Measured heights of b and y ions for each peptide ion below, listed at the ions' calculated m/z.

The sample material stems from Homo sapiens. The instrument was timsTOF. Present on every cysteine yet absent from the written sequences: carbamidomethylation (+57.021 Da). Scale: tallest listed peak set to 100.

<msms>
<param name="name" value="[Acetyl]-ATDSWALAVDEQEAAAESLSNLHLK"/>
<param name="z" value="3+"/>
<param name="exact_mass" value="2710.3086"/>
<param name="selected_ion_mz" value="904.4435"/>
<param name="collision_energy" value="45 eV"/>
<MZ>397.256 417.162 603.241 674.278 711.415 755.897 787.362 824.499 877.931 911.531 957.468 962.984 1019.526 1040.573 1055.045 1111.611 1182.648 1253.685</MZ>
<intensity>98 82 72 57 100 58 49 56 92 69 35 54 60 55 72 64 43 69</intensity>
<ann>"y3" "b4" "b5" "b6" "y6" "y14^2" "b7" "y7" "y16^2" "y8" "b9" "y18^2" "y19^2" "y9" "y20^2" "y10" "y11" "y12"</ann>
</msms>

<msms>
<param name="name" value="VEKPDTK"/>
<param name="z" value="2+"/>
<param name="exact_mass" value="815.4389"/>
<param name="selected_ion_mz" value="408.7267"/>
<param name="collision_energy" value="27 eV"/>
<MZ>248.160 363.187 460.240 569.293 588.335 717.378</MZ>
<intensity>53 46 100 60 82 66</intensity>
<ann>"y2" "y3" "y4" "b5" "y5" "y6"</ann>
</msms>

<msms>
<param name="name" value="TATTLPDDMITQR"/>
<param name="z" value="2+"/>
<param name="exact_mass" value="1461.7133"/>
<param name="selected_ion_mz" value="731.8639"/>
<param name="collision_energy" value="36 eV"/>
<MZ>488.271 517.309 648.350 763.377 975.456 1088.541 1189.588</MZ>
<intensity>31 13 23 15 100 21 26</intensity>
<ann>"b5" "y4" "y5" "y6" "y8" "y9" "y10"</ann>
</msms>

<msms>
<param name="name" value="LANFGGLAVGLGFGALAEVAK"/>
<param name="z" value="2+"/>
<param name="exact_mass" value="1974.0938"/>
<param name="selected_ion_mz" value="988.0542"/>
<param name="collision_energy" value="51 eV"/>
<MZ>299.171 317.218 517.298 560.283 673.367 744.404 758.441 843.472 900.494 905.509 962.531 1132.636 1231.704 1302.742</MZ>
<intensity>49 47 43 88 74 31 89 77 100 70 95 69 91 53</intensity>
<ann>"b3" "y3" "y5" "b6" "b7" "b8" "y8" "b9" "b10" "y9" "y10" "y12" "y13" "y14"</ann>
</msms>

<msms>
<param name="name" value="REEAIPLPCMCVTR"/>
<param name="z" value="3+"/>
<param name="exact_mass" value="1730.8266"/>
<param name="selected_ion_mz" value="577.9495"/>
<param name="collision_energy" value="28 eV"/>
<MZ>462.198 486.231 535.266 599.291 599.315 666.306 809.452 826.337 923.390 1036.474</MZ>
<intensity>37 50 18 21 100 23 16 9 20 10</intensity>
<ann>"y7^2" "b4" "y4" "b10^2" "b5" "y5" "b7" "y6" "y7" "y8"</ann>
</msms>

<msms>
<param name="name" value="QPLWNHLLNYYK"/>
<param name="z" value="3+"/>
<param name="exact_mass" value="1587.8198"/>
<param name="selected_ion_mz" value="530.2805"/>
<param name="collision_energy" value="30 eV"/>
<MZ>310.176 473.239 558.801 587.282 625.819 700.366 813.451 950.509</MZ>
<intensity>53 46 85 45 61 70 100 28</intensity>
<ann>"y2" "y3" "b9^2" "y4" "y9^2" "y5" "y6" "y7"</ann>
</msms>

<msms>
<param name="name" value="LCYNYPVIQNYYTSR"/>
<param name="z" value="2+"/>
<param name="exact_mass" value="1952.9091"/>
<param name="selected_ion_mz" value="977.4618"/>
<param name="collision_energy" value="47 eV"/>
<MZ>274.122 437.185 526.262 551.228 689.325 714.292 803.368 811.344 931.427 1023.497 1044.511 1143.579 1240.632 1428.662 1517.738</MZ>
<intensity>56 73 51 100 9 88 53 9 55 76 23 12 50 63 26</intensity>
<ann>"b2" "b3" "y4" "b4" "y5" "b5" "y6" "b6" "y7" "b8" "y8" "y9" "y10" "b11" "y12"</ann>
</msms>

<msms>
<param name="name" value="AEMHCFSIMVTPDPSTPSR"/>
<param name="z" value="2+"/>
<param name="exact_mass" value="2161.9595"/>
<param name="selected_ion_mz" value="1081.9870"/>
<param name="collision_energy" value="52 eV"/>
<MZ>460.251 469.186 629.217 644.336 759.363 776.285 856.416 957.464 976.402 1056.532 1107.442 1187.573 1206.510</MZ>
<intensity>18 93 100 80 7 17 9 35 9 47 41 14 14</intensity>
<ann>"y4" "b4" "b5" "y6" "y7" "b6" "y8" "y9" "b8" "y10" "b9" "y11" "b10"</ann>
</msms>

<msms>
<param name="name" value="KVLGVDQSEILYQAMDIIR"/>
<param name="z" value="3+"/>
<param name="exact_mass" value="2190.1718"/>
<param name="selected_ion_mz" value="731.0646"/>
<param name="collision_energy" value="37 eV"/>
<MZ>398.276 505.260 516.314 612.372 647.354 718.392 740.430 827.462 846.450 956.505 1009.514 1069.589</MZ>
<intensity>75 87 43 45 54 100 27 50 47 59 25 46</intensity>
<ann>"b4" "y8^2" "y4" "b6" "y5" "y6" "b7" "b8" "y7" "b9" "y8" "b10"</ann>
</msms>